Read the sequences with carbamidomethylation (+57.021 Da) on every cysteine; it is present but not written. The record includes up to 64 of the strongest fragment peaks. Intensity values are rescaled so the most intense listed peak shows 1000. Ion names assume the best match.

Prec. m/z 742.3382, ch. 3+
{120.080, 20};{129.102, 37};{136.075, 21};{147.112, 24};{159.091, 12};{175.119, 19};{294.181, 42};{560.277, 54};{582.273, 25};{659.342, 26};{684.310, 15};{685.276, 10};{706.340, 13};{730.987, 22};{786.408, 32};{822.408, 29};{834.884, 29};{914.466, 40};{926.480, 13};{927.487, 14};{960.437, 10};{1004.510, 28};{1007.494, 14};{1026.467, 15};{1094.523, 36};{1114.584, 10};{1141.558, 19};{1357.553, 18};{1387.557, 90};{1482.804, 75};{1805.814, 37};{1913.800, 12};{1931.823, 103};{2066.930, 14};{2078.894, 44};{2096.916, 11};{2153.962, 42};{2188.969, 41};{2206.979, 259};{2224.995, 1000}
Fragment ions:
2224.995: prec
1931.823: b18
2078.894: b19
2153.962: y19
294.181: y2
129.102: y1-H2O
1805.814: y16
834.884: y15^2
1004.510: y10
147.112: y1
120.080: Imm-F
1141.558: y11
2066.930: y18
706.340: y6
1913.800: b18-H2O
960.437: y17^2
Possible identities:
1. ASFNHFDKDHGGALGPEEFK with a sodium ion in place of a proton (+21.982 Da) (unlocalised) - good
Protein's organism: Homo sapiens
Measured neutral mass: 2223.993 Da

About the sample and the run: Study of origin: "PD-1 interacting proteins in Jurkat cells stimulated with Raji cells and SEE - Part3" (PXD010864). The sample comes from Homo sapiens. Recorded for this sample: strain: Jurkat T cells with Raji B cells; material: cell lysate; extract: Strep-Tactin affinity purification of PD-1 complexes. The protease used was trypsin. MS/MS acquired on Orbitrap Fusion Lumos. Charge deconvolution was applied to those fragments whose charge was readable.